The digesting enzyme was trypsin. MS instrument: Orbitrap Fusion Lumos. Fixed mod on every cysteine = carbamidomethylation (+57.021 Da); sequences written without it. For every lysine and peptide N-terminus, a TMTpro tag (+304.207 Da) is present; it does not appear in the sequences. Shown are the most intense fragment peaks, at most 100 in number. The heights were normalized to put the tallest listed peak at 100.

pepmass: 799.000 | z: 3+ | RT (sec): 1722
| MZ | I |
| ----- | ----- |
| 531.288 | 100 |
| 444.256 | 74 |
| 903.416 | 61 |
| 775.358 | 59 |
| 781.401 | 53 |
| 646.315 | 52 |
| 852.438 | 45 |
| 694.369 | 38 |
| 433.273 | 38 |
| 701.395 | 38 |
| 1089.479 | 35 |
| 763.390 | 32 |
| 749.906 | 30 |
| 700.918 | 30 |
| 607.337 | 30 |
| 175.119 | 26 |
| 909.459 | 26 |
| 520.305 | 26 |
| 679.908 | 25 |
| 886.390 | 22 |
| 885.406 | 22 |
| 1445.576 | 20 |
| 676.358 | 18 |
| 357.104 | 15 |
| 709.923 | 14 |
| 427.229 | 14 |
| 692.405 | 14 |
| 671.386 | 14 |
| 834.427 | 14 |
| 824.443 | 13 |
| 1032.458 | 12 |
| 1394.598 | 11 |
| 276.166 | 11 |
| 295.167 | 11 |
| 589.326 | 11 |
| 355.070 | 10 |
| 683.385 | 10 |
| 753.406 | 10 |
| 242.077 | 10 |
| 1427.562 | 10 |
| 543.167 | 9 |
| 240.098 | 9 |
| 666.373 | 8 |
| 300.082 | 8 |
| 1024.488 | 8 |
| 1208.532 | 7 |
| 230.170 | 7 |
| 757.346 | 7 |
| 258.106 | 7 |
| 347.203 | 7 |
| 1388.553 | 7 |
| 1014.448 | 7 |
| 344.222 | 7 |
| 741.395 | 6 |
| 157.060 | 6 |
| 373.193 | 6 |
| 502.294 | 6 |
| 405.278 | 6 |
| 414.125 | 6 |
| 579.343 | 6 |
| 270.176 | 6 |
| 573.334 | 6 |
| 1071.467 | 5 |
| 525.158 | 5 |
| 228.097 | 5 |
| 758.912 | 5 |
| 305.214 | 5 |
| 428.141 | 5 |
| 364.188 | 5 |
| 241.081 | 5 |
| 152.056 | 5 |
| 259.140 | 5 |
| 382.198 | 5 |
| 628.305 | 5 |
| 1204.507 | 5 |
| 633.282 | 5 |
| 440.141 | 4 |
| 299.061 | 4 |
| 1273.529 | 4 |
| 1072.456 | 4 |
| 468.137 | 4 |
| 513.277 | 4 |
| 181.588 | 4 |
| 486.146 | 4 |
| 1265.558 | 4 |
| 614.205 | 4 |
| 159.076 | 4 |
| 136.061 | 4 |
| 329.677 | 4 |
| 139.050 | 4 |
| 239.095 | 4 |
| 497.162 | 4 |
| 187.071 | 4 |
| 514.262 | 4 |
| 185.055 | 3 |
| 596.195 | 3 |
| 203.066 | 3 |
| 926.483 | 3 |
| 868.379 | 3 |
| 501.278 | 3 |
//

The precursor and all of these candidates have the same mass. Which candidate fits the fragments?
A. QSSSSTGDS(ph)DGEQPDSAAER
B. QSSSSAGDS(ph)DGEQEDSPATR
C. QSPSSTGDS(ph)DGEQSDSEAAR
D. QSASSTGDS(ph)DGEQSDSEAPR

B, sequence QSSSSAGDS(ph)DGEQEDSPATR. b and y ions matched in the spectrum: 6 for A, 19 for B, 3 for C and 3 for D.

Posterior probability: 99%
Interpreted peaks: 159.076 is int SA; 175.119 is y1; 185.055 is int DS-H2O; 187.071 is int GE; 203.066 is int DS; 240.098 is int EQ-H2O; 258.106 is int EQ; 259.140 is y2-NH3; 276.166 is y2; 305.214 is cleaved tag; 347.203 is y3; 405.278 is a1; 427.229 is y4-NH3; 433.273 is b1; 444.256 is y4; 502.294 is b2-H2O; 513.277 is y5-H2O; 514.262 is y5-NH3; 520.305 is b2; 531.288 is y5; 579.343 is a3; 589.326 is b3-H2O; 607.337 is b3; 628.305 is y6-H2O; 646.315 is y6; 666.373 is a4; 676.358 is b4-H2O; 694.369 is b4; 753.406 is a5; 757.346 is y7-H2O; 763.390 is b5-H2O; 775.358 is y7; 781.401 is b5; 824.443 is a6; 834.427 is b6-H2O; 852.438 is b6; 885.406 is y8-H2O; 886.390 is y8-NH3; 903.416 is y8; 909.459 is b7; 1014.448 is y9-H2O; 1024.488 is b8; 1032.458 is y9; 1071.467 is y10-H2O; 1072.456 is y10-NH3; 1089.479 is y10; 1204.507 is y11; 1208.532 is b10-H3PO4; 1265.558 is b11-H3PO4; 1273.529 is y12-H3PO4; 1388.553 is y13-H3PO4; 1394.598 is b12-H3PO4; 1445.576 is y14-H3PO4